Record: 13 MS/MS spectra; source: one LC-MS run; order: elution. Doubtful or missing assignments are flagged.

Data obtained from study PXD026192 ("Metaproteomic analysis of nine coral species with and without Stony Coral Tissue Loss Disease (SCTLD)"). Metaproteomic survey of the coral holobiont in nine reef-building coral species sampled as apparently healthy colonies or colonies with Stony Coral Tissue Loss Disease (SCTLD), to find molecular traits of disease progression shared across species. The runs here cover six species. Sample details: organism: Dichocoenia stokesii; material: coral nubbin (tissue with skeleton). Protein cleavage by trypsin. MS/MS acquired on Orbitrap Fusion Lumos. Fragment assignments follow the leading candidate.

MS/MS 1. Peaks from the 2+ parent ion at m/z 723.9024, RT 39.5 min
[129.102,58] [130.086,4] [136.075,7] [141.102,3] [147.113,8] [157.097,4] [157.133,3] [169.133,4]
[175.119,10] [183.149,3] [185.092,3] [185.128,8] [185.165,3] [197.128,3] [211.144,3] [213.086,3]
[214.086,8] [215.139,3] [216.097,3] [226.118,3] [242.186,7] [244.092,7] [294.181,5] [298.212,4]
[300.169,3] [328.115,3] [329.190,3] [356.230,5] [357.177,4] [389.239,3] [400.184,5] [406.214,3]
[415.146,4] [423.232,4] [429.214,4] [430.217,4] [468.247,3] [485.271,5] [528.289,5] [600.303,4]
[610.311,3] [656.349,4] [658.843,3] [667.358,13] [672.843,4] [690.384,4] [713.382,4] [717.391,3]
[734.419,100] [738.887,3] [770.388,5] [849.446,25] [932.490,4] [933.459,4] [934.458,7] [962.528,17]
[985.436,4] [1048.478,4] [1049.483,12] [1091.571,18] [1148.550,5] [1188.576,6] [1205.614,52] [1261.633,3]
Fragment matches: -
What it could be: no confident match
Measured neutral mass: 1445.790 Da

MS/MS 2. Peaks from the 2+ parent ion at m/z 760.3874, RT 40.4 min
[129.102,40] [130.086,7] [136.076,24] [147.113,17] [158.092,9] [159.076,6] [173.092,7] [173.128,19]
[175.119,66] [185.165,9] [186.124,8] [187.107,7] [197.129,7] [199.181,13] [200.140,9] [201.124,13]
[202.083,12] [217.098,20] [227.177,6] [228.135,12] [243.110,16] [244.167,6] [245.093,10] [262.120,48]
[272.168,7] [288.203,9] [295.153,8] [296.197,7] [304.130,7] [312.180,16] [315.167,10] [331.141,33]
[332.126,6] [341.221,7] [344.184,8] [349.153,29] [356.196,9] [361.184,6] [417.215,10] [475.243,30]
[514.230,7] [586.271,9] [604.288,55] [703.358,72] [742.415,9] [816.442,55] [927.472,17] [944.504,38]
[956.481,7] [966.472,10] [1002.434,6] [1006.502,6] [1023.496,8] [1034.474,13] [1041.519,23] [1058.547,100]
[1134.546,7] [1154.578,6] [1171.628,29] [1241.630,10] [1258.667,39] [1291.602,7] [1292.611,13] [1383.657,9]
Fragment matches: -
What it could be: not identified
Measured neutral mass: 1518.760 Da

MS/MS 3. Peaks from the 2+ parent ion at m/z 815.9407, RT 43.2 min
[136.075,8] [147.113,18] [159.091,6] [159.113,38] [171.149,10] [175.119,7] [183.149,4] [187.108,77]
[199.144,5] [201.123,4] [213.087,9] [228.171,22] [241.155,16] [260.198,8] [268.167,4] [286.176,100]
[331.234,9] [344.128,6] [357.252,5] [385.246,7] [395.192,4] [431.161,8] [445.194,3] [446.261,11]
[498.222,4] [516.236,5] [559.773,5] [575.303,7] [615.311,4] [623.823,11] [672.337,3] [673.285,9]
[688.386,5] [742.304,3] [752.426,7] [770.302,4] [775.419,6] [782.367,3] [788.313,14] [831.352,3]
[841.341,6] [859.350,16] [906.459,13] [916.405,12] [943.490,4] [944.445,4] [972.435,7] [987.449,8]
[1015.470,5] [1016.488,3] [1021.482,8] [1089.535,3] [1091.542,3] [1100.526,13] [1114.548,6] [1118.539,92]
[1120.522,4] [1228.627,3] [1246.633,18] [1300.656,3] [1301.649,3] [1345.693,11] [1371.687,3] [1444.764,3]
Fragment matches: -
What it could be: unknown
Measured neutral mass: 1629.867 Da

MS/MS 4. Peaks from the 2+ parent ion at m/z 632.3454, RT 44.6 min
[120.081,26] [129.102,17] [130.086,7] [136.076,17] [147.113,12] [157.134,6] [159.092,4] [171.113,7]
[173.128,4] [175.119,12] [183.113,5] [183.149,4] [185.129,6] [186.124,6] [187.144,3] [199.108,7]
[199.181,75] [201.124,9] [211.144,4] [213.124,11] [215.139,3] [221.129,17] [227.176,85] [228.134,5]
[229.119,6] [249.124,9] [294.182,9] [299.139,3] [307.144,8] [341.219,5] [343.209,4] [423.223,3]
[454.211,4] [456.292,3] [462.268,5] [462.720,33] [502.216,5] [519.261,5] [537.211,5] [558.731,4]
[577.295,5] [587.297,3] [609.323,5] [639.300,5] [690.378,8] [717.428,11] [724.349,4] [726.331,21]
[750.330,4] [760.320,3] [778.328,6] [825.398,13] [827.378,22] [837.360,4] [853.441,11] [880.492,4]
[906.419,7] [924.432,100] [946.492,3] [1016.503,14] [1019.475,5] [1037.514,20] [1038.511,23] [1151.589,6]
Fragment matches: -
What it could be: not identified
Measured neutral mass: 1262.676 Da

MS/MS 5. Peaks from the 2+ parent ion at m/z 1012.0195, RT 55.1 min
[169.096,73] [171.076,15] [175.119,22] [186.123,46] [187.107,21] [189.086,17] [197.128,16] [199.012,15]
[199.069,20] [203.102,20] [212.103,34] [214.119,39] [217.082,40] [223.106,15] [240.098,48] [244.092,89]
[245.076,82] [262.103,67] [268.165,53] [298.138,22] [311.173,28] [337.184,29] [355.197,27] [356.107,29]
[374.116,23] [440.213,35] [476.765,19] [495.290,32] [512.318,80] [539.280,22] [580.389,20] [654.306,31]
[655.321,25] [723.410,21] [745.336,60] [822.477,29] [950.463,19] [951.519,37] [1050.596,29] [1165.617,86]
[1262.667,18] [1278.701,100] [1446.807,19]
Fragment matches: b12 (1278.701); y2-H2O (244.092); b11 (1165.617); y2-NH3 (245.076); b5 (512.318); b2-NH3 (169.096); y2 (262.103); y7 (745.336); b3-NH3 (268.165); b2 (186.123); internal SE (217.082); internal VN (214.119); b9 (951.519); internal PNVE (440.213); internal PN (212.103); b5-NH3 (495.290); internal PNVEVD (654.306); b10 (1050.596); b8 (822.477); internal PNV (311.173); internal PAVS (355.197); y3-NH3 (374.116); internal PNVEV (539.280); b7 (723.410); internal VS (187.107); internal SE-H2O (199.069); b14 (1446.807); internal SE-CO (189.086)
What it could be: {"KGVNLPNVEVDLPAVSEQD": "very strong, 99%"}
Elemental formula: C87H143N23O32
Measured neutral mass: 2022.024 Da

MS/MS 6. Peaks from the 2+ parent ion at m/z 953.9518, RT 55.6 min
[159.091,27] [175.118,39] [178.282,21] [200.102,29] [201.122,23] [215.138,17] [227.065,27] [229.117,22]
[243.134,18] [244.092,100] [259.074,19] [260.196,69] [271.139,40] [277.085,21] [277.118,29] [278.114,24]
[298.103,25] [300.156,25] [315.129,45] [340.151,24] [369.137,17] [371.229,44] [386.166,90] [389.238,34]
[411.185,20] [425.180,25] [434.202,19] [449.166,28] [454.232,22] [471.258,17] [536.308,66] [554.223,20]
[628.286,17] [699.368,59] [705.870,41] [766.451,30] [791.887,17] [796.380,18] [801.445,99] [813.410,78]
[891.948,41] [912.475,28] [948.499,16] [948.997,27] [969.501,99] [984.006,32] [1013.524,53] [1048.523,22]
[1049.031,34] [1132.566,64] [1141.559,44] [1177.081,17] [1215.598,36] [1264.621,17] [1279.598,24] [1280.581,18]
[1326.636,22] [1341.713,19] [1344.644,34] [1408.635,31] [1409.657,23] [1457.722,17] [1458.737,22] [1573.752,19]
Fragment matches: -
What it could be: unknown
Measured neutral mass: 1905.889 Da

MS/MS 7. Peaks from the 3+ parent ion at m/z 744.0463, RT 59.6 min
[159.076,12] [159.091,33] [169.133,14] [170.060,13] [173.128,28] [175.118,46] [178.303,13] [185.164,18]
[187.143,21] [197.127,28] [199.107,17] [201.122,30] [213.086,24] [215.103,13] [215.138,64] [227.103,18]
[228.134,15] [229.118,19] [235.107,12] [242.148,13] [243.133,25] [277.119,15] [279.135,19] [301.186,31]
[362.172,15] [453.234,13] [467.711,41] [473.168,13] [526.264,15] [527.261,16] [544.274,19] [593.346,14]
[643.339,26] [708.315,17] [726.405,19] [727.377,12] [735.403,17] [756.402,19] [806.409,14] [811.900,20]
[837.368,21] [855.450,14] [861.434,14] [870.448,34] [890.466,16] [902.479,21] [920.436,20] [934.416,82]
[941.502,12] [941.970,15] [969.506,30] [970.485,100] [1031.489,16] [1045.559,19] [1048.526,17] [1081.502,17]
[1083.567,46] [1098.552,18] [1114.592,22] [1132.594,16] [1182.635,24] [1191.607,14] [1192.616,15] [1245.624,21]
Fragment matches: b8 (970.485); b9 (1083.567); y3 (301.186); y6 (643.339); b10 (1182.635); y8 (920.436); b6 (726.405); y5 (544.274); a2 (185.164); y9 (1048.526); y9-NH3 (1031.489); b7 (855.450); y7 (806.409)
What it could be: {"VLRDELEDLVQNYVQN(deam)GPK": "strong, 85%"}
Elemental formula: C97H156N26O34
Measured neutral mass: 2229.117 Da

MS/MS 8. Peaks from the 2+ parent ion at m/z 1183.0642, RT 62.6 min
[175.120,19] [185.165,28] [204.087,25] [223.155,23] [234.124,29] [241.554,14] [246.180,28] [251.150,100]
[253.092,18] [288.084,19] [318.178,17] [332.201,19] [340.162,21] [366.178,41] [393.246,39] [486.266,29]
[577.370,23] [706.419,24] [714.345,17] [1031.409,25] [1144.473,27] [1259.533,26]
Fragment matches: b2 (251.150); b3 (366.178); y3 (393.246); y2 (246.180); b10 (1144.473); b11 (1259.533); b9 (1031.409); y6 (706.419); y5 (577.370); a2 (223.155); internal N(deam)GD (288.084); internal HD (253.092)
What it could be: {"LHDTN(deam)GDNYLDTGELEALFVK": "moderate, 75%", "LHDTNGDN(deam)YLDTGELEALFVK": "very weak, 10%"}
Positional isomers that this scan does not fully resolve.
Measured neutral mass: 2364.114 Da

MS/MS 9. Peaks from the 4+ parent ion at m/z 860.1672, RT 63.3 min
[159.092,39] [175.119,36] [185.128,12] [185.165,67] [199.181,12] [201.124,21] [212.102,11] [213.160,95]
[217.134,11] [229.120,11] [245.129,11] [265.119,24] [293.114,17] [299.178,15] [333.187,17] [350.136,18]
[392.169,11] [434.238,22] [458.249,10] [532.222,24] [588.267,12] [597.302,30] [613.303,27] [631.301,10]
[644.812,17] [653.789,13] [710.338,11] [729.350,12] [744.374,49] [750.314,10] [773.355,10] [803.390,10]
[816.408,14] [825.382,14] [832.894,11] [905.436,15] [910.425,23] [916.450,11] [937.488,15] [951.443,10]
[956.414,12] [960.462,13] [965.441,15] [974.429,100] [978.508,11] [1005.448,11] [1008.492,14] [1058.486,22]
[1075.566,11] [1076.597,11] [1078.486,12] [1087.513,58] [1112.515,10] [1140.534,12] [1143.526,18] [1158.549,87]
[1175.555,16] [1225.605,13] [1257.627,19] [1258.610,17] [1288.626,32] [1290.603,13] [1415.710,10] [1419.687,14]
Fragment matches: -
What it could be: no confident match
Measured neutral mass: 3436.640 Da

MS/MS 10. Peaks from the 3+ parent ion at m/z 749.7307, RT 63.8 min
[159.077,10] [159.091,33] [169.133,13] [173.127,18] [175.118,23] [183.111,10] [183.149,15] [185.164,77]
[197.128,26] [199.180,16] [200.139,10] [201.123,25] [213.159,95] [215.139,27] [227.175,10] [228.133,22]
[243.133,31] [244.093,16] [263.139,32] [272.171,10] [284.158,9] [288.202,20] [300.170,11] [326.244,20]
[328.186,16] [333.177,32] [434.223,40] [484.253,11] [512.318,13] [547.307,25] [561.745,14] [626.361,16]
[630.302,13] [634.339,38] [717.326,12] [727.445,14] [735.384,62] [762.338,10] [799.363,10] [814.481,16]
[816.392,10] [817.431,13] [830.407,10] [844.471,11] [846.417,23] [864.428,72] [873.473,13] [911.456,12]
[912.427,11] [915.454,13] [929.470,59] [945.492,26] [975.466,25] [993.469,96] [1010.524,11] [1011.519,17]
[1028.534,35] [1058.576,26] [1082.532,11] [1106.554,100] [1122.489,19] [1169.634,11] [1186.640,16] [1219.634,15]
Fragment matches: -
What it could be: unassigned
Measured neutral mass: 2246.170 Da

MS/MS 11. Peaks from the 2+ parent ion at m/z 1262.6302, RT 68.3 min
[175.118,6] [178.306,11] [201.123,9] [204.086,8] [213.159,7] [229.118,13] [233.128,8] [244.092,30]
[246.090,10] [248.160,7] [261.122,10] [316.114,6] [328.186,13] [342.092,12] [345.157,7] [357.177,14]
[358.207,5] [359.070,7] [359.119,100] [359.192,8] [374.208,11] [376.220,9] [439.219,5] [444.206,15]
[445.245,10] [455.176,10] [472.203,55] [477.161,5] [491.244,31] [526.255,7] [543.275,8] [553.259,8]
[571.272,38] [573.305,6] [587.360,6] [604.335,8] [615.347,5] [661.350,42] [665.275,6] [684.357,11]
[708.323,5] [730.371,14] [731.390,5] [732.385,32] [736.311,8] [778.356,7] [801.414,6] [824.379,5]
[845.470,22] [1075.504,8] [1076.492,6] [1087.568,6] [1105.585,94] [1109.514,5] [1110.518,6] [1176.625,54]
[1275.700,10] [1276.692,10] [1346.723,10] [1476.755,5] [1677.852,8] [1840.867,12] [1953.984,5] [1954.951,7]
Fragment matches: -
What it could be: not identified
Measured neutral mass: 2523.246 Da

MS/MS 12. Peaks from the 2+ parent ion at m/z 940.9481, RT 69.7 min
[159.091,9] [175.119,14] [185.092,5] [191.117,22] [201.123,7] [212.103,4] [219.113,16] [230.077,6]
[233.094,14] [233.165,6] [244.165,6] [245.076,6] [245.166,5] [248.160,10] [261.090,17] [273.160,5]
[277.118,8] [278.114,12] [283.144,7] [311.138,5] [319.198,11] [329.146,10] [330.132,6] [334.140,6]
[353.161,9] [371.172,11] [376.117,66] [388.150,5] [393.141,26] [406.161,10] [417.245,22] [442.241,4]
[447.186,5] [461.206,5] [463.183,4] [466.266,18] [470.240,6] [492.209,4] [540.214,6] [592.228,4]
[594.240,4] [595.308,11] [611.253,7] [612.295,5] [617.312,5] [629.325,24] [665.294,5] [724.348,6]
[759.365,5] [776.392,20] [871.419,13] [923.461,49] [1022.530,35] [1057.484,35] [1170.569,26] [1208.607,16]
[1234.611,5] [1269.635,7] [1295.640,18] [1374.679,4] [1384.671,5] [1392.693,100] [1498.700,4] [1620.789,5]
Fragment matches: y11 (1392.693); b3 (376.117); y7 (923.461); y8 (1022.530); y5 (629.325); y3 (417.245); y6 (776.392); y10 (1295.640); b2 (261.090); y9 (1208.607); y1 (175.119); a2 (233.094); internal PSW (371.172); internal PSW-H2O (353.161); immonium W (159.091); internal PSWV (470.240); internal ED (245.076); internal PS (185.092); y5-NH3 (612.295); y13 (1620.789); y6-NH3 (759.365); y11-H2O (1374.679)
What it could be: {"MEDLPSWVFFPDVE(me)R": "strong, 85%"}
Elemental formula: C88H125N19O25S
Measured neutral mass: 1879.882 Da

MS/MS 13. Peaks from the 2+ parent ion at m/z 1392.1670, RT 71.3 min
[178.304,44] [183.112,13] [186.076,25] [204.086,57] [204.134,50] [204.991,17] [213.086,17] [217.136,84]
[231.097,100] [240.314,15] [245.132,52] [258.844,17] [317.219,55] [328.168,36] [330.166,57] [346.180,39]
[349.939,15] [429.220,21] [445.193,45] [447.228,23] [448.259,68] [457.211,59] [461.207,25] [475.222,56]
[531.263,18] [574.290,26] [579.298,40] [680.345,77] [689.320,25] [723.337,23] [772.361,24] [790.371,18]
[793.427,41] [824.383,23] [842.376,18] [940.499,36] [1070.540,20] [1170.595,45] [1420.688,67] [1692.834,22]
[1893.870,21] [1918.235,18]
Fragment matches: internal TE (231.097); internal ML-CO (217.136); y6 (680.345); y4 (448.259); y12 (1420.688); b4-H2O (457.211); b4 (475.222); y3 (317.219); internal ML (245.132); y2 (204.134); y10 (1170.595); y7 (793.427); y5 (579.298); internal LTM (346.180); y8 (940.499); internal LTM-H2O (328.168); b5 (574.290); b6 (689.320); b7-H2O (772.361); a4 (447.228); b7 (790.371); internal TE-H2O (213.086)
What it could be: {"M(ox)IAE(me)VDTTNSGTISYTEFLTMMLGK": "very weak, 35%"}
Measured neutral mass: 2782.319 Da